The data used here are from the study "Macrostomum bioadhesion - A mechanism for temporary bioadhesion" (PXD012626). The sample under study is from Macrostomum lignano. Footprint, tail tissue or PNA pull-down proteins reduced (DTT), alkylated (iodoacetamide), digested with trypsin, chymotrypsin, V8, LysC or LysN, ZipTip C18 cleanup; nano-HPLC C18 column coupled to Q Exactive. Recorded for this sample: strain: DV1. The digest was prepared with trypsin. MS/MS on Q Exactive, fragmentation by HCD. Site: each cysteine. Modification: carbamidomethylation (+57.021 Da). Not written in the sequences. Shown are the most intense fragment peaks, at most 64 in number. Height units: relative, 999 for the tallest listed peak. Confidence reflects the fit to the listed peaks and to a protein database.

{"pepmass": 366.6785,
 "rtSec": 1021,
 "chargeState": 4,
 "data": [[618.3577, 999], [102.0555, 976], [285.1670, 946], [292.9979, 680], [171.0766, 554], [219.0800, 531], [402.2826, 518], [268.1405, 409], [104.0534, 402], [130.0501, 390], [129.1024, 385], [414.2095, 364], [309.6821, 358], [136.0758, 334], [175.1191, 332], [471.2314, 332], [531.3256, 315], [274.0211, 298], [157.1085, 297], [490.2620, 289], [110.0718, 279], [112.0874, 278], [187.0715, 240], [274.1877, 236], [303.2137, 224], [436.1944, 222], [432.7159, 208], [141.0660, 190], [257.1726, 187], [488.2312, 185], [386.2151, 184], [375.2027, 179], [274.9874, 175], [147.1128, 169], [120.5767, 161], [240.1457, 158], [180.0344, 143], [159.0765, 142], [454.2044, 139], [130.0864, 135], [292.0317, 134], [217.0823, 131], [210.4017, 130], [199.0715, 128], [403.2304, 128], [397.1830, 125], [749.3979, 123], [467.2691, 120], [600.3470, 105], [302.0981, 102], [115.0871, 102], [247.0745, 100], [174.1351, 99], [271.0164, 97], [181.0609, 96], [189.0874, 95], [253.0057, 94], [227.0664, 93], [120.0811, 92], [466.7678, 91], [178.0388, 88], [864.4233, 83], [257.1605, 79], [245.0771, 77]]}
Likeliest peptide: RQEGEDMSEVRK
Chance of being right: 99%
Not ruled out: -
Error: +1.0 ppm
Matched intensity: 63%
Residues the ladder does not order: R1-Q2
Fragment assignments: 102.06 -> immonium E; 104.05 -> immonium M; 112.09 -> immonium R-NH3; 129.10 -> y1-H2O; 130.09 -> y1-NH3; 147.11 -> y1; 159.08 -> int(EG-CO); 187.07 -> int(EG); 189.09 -> int(SE-CO); 199.07 -> int(SE-H2O); 217.08 -> int(SE); 219.08 -> int(MS); 227.07 -> int(ED-H2O); 245.08 -> int(ED); 247.07 -> int(DM); 257.16 -> y4-H2O^2; 257.17 -> a2; 268.14 -> b2-NH3; 285.17 -> b2; 302.10 -> int(GED); 303.21 -> y2; 309.68 -> y5^2; 375.20 -> y6^2; 386.22 -> a3; 397.18 -> b3-NH3; 402.28 -> y3; 414.21 -> b3; 432.72 -> y7^2; 454.20 -> b4-NH3; 471.23 -> b4; 488.23 -> y8-H2O^2; 531.33 -> y4; 600.35 -> y5-H2O; 618.36 -> y5; 749.40 -> y6; 864.42 -> y7